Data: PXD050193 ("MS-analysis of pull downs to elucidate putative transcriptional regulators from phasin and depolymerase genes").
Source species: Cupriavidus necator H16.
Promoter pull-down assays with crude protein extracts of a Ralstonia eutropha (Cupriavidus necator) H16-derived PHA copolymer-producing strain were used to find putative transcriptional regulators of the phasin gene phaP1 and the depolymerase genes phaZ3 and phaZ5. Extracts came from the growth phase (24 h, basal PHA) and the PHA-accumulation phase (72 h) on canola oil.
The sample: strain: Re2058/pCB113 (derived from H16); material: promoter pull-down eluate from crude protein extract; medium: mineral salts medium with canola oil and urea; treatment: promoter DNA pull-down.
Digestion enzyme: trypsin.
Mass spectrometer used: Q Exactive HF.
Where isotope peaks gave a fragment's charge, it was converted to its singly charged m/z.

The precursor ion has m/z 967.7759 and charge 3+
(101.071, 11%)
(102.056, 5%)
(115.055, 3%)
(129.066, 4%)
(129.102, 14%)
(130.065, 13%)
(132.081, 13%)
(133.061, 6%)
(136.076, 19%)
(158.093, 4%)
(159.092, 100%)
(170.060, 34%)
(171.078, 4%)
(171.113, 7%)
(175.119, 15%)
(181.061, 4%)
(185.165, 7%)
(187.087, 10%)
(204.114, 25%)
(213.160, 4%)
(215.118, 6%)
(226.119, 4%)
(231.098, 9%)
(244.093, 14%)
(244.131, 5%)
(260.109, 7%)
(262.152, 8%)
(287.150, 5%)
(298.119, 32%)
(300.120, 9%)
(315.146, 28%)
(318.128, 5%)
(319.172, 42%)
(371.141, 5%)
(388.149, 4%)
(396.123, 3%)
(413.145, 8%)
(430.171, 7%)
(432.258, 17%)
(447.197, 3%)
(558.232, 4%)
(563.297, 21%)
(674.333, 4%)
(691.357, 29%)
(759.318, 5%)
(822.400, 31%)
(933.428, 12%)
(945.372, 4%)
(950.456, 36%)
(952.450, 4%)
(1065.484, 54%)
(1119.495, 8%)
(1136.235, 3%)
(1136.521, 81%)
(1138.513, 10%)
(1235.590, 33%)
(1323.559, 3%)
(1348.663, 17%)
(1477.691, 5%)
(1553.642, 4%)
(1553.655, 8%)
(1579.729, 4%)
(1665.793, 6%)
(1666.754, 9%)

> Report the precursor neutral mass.
2900.306 Da, which is the difference m/z − 1.00728 multiplied by 3.

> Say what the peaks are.
159.092 is immonium W, 1136.521 is y(10), 1065.484 is y(9), 319.172 is y(3), 950.456 is y(8), 1235.590 is y(11), 298.119 is b(2)-NH3, 822.400 is y(7), 691.357 is y(6), 315.146 is b(2), 563.297 is y(5), 136.076 is immonium Y, 432.258 is y(4), 1348.663 is y(12), 175.119 is y(1), 244.093 is internal QD, 933.428 is y(8)-NH3, 101.071 is immonium Q, 231.098 is internal TE, 300.120 is internal STE-H2O, 1119.495 is y(10)-NH3, 262.152 is y(2), 1553.655 is b(13), 413.145 is b(3)-NH3, 430.171 is b(3), 171.113 is internal VA, 260.109 is internal QM, 185.165 is internal IV-CO, 1665.793 is y(15), 287.150 is a(2), 318.128 is internal STE, 244.131 is internal DK, 102.056 is immonium E, 213.160 is internal IV, 158.093 is y(1)-NH3, 388.149 is internal DQSG, 558.232 is b(4), 674.333 is y(6)-NH3, 945.372 is b(8), 1323.559 is b(11)

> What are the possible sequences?
1. WQDQSGQDKYSTEIVADQMQMLGSR: 0.99

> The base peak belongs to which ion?
m/z 159.092 is labelled immonium W, which refers to the immonium ion of tryptophan.

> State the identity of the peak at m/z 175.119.
m/z 175.119 is due to y(1), that is, the last residue (R), charge 1+.

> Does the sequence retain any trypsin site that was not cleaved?
No cut occurred after K9, so the count is 1.

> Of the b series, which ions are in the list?
b2, b3, b4, b8, b11 and b13.